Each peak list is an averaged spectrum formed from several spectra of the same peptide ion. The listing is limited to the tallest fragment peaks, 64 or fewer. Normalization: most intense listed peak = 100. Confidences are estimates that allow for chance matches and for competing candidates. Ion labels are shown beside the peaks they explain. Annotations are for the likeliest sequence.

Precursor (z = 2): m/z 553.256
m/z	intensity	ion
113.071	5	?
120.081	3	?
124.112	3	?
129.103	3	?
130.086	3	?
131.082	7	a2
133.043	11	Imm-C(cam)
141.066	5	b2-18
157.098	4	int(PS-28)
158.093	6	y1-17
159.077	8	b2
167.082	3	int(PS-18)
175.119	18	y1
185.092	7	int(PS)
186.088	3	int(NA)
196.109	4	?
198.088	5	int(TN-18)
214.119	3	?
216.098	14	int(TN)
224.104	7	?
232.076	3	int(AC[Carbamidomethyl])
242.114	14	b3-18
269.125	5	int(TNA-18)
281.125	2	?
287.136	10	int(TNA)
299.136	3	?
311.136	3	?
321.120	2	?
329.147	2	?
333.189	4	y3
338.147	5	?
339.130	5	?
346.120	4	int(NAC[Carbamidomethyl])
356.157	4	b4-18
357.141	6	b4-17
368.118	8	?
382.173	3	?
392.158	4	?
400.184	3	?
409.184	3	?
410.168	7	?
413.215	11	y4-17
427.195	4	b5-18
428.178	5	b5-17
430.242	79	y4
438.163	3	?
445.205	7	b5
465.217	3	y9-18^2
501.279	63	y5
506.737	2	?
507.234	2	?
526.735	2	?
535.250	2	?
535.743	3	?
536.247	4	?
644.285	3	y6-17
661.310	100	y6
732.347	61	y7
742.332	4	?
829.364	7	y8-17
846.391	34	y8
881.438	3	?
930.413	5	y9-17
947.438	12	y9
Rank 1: GTTNAC[Carbamidomethyl]APSAR - 99%
Elemental formula: C42H72N16O17S
Calculated monoisotopic mass: 1104.4982 Da
Bond coverage: 8 of 10
Species: Homo sapiens

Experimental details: This sample is of Homo sapiens origin. Fragmented by HCD.